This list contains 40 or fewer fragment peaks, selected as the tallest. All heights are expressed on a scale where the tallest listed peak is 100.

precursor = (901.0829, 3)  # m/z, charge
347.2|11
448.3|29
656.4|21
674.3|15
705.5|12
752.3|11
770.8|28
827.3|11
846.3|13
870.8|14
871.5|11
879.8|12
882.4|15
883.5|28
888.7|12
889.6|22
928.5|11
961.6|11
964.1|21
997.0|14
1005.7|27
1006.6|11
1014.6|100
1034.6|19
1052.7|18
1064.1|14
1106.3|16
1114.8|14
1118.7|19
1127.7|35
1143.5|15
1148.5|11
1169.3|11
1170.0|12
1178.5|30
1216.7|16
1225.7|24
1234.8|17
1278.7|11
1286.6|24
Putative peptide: MTIQTVTADSIMM[Oxidation]NNEDNDITLSK (0.75); or MTIQTVTADSIM[Oxidation]MNNEDNDITLSK (0.25)
Observed mass: 2700.227 Da
Fragment assignments, taking the likeliest candidate:
347.2|11 y3
448.3|29 y4
656.4|21 b6-H2O
674.3|15 b6
705.5|12 y12(2+)
752.3|11 none
770.8|28 y13(2+)
827.3|11 y14(2+)
846.3|13 b8
870.8|14 y15(2+)
871.5|11 none
879.8|12 none
882.4|15 none
883.5|28 none
888.7|12 none
889.6|22 none
928.5|11 y16(2+)
961.6|11 b9
964.1|21 y17(2+)
997.0|14 none
1005.7|27 none
1006.6|11 none
1014.6|100 y18(2+)
1034.6|19 y9
1052.7|18 none
1064.1|14 y19(2+)
1106.3|16 none
1114.8|14 y20(2+)
1118.7|19 b20-H2O(2+)
1127.7|35 b20(2+)
1143.5|15 b11-H2O
1148.5|11 y10
1169.3|11 none
1170.0|12 none
1178.5|30 y21(2+) or b21(2+)
1216.7|16 none
1225.7|24 b22-H2O(2+)
1234.8|17 b22(2+)
1278.7|11 none
1286.6|24 none

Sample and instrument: Sample details: run type: fraction series; organism: Methanosaeta and Candidatus Velamenicoccus archaeovorus (enrichment culture); material: cells; medium: methanogenic medium with limonene as carbon source; fraction: gel slice 02. Enzyme: trypsin. Instrument used: LTQ Orbitrap Velos. Fragmentation used: CID. Fragment m/z values are accurate only to about 0.5.